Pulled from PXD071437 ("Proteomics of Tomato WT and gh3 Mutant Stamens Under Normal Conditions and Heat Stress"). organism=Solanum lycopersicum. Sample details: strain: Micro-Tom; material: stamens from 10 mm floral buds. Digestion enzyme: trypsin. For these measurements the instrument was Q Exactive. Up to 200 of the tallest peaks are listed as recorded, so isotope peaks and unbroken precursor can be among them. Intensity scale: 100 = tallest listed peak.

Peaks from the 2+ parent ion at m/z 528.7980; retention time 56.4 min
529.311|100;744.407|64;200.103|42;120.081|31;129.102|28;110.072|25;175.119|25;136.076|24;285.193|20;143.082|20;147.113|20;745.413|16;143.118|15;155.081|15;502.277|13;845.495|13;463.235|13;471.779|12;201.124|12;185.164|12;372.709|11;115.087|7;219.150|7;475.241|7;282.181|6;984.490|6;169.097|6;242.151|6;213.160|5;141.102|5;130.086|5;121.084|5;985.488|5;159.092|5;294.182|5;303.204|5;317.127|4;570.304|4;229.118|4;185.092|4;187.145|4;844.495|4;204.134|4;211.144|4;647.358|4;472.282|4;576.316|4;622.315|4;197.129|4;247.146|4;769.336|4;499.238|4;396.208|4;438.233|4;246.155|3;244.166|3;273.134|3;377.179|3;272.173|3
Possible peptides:
1. AAGLPAIC[Carbamidomethyl]GVK, probability 0.99
Mods: carbamidomethylation on C8; Formula: C46H81N13O13S; Theoretical neutral mass: 1055.5798 Da; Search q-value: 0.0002; Organism: Solanum lycopersicum; Measured neutral mass: 1055.581 Da; Order not fixed by the main ion series: G9-V10
Fragment assignments: [(147.113, "y(1)"), (303.204, "y(3)"), (463.235, "y(4)"), (576.316, "y(5)"), (647.358, "y(6)"), (744.407, "y(7)"), (372.709, "y(7)^2"), (143.082, "b(2)"), (200.103, "b(3)"), (129.102, "y(1)-H2O"), (130.086, "y(1)-NH3"), (285.193, "y(3)-H2O"), (115.087, "a(2)"), (242.151, "AGL internal"), (282.181, "LPA internal"), (317.127, "C[Carbamidomethyl]GV internal"), (499.238, "PAIC[Carbamidomethyl]G internal"), (745.413, "y(7)+i")]